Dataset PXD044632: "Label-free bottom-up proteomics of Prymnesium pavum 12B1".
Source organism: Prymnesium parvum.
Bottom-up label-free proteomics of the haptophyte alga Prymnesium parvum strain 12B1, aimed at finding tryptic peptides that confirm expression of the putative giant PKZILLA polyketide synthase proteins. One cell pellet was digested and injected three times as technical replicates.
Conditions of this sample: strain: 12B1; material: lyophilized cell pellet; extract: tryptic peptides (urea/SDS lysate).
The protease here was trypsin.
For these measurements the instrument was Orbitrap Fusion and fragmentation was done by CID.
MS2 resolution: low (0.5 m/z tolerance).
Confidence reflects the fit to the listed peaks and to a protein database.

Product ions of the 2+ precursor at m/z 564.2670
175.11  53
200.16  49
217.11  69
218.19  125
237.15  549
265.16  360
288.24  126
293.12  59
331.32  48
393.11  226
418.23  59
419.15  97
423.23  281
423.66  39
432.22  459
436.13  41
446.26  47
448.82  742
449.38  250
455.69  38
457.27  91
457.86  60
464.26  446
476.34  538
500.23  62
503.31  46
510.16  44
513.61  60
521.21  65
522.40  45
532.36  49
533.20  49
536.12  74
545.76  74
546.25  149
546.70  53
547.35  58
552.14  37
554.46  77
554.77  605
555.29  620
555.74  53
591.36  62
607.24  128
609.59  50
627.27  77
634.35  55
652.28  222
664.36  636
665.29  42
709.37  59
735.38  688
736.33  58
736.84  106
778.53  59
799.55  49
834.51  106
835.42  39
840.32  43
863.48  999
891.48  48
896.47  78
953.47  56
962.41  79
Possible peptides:
1. TYQAGMGMLR - confident
Mods: none
Chemical formula: C47H78N14O14S2
Precursor error: -6.1 ppm
Share of listed intensity explained: 61%
Backbone bonds with an ion: 8 of 9
Taxon: Prymnesium parvum
Residues the ladder does not order: T1-Y2
Ions assigned: [(175.11, "y(1)+ +R"), (288.24, "y(2)+ +L"), (419.15, "y(3)+ +M"), (476.34, "y(4)+ +G"), (607.24, "y(5)+ +M"), (664.36, "y(6)+ +G"), (735.38, "y(7)+ +A"), (863.48, "y(8)+ +Q"), (432.22, "y(8)++"), (265.16, "b(2)+ +TY"), (393.11, "b(3)+ +Q"), (464.26, "b(4)+ +A"), (521.21, "b(5)+ +G"), (652.28, "b(6)+ +M"), (709.37, "b(7)+ +G"), (840.32, "b(8)+ +M"), (953.47, "b(9)+ +L"), (446.26, "b(4)-H2O+"), (503.31, "b(5)-H2O+"), (634.35, "b(6)-H2O+"), (237.15, "a(2)+"), (555.29, "precursor-H2O++"), (665.29, "y(6)+ 13C"), (736.33, "y(7)+ 13C")]